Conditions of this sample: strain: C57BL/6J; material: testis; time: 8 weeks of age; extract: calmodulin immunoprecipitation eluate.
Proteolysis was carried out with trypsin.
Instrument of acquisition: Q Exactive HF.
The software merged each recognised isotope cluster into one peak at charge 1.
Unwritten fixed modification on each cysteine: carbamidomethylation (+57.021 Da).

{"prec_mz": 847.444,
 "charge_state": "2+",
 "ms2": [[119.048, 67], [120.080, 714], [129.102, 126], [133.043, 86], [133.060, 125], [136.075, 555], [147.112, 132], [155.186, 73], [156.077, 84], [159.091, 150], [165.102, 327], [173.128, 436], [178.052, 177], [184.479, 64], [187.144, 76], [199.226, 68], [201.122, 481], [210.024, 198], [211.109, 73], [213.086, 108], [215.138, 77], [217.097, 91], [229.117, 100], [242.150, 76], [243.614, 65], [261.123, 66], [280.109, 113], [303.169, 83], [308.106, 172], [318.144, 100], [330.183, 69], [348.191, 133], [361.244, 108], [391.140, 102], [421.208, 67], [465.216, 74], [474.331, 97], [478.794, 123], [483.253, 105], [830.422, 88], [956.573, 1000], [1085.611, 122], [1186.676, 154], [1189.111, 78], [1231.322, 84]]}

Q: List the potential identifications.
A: SIFCTEPASNLLTLK (almost certain)

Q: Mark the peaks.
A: 956.573 [y9] | 120.080 [immonium F] | 201.122 [b2] | 173.128 [a2] | 308.106 [int FC] | 1186.676 [y11] | 348.191 [b3] | 147.112 [y1] | 129.102 [y1-H2O] | 478.794 [y9++] | 1085.611 [y10] | 280.109 [int FC-CO] | 361.244 [y3] | 483.253 [int PASNL] | 474.331 [y4] | 133.043 [immonium C(cam)] | 215.138 [int LT] | 187.144 [int LT-CO] | 330.183 [b3-H2O]

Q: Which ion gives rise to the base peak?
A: Ion: y9. m/z: 956.573. Corresponds to the last 9 residues (PASNLLTLK), charge 1+.

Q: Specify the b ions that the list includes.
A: b2 and b3.

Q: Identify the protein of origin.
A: Adenosine deaminase domain-containing protein 1 (Adad1, Q5SUE7), residues 345 to 359.